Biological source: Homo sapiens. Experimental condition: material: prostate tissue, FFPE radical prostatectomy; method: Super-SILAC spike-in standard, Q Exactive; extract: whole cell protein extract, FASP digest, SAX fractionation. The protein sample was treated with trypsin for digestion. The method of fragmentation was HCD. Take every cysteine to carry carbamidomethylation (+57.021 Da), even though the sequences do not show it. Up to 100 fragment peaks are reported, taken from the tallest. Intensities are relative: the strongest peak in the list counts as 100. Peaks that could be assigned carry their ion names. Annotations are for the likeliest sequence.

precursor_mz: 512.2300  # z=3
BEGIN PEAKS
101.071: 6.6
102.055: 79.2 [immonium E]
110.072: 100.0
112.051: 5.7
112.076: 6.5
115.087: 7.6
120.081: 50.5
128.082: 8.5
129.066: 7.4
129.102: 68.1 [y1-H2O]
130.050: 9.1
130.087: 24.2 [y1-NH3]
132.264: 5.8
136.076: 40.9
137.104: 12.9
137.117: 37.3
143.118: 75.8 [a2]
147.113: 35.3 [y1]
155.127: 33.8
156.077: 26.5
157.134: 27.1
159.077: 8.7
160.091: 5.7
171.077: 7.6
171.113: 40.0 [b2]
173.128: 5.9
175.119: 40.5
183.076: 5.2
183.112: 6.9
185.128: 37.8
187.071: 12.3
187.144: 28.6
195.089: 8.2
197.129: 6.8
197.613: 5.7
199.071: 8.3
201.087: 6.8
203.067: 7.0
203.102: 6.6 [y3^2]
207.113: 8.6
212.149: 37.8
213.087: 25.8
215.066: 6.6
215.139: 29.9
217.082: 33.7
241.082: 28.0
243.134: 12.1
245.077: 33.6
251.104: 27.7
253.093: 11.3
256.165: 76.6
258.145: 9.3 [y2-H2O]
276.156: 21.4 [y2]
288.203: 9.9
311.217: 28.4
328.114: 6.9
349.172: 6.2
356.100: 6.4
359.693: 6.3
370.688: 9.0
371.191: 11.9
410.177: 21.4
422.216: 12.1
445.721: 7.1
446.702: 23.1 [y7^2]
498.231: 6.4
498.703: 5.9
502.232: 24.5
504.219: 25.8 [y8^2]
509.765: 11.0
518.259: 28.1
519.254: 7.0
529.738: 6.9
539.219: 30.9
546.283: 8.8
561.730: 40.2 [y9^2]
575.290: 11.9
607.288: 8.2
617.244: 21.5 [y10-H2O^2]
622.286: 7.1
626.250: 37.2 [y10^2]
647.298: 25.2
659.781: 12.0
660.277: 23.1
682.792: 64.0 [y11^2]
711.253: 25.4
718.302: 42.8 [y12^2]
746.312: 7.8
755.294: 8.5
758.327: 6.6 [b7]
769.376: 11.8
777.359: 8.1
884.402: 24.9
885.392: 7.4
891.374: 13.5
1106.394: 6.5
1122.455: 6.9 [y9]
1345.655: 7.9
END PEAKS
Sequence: VALEN(deam)DDRSEEEK
Conf.: almost certain
Modifications: deamidation on N5
Formula: C61H99N17O29
Calculated monoisotopic mass: 1533.6795 Da
Mass error: -7.3 ppm
Bond coverage: 10 of 12
Species: Homo sapiens